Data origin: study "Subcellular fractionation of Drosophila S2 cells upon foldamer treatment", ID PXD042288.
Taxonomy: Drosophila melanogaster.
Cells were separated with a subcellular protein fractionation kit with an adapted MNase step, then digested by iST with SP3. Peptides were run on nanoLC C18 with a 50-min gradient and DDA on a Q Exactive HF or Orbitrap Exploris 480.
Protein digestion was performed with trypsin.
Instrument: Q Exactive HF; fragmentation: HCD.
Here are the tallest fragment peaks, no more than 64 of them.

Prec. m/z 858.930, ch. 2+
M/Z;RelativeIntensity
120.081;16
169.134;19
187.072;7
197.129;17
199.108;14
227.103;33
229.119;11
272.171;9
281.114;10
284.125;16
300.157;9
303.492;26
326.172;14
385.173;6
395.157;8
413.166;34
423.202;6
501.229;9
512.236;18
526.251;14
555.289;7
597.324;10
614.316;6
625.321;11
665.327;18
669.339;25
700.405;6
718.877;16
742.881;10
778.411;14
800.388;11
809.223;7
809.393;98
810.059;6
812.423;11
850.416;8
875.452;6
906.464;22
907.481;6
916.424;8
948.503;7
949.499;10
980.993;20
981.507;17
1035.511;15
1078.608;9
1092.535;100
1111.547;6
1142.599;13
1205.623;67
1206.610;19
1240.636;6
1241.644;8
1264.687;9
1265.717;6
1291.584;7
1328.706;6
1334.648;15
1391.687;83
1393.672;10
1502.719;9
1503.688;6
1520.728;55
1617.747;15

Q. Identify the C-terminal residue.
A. Aspartate [D].

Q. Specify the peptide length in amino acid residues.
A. The peptide has 15 residues.

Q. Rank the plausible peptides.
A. VPEGELGEQLRLDFD
Probability correct: 99%

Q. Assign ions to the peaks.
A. 120.081 is imm F, 169.134 is a2+, 187.072 is EG internal, 197.129 is b2+, 199.108 is PE-CO internal, 227.103 is PE internal, 229.119 is LD internal, 281.114 is y2+, 284.125 is PEG internal, 300.157 is GEL internal, 326.172 is b3+, 413.166 is PEGE internal, 512.236 is b5+, 526.251 is PEGEL internal, 597.324 is a6+, 625.321 is b6+, 665.327 is y5+, 718.877 is b13++, 778.411 is y6+, 800.388 is y14-H2O++, 809.393 is y14++, 850.416 is precursor-NH3++, 906.464 is y7+, 1035.511 is y8+, 1092.535 is y9+, 1205.623 is y10+, 1391.687 is y12+, 1502.719 is y13-H2O+, 1503.688 is y13-NH3+, 1520.728 is y13+

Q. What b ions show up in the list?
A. b2, b3, b5, b6 and b13.

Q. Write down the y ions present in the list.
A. y2, y5, y6, y7, y8, y9, y10, y12, y13 and y14.

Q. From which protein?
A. Eukaryotic translation initiation factor 5A (eEF5, Q9GU68), residues 116 to 130.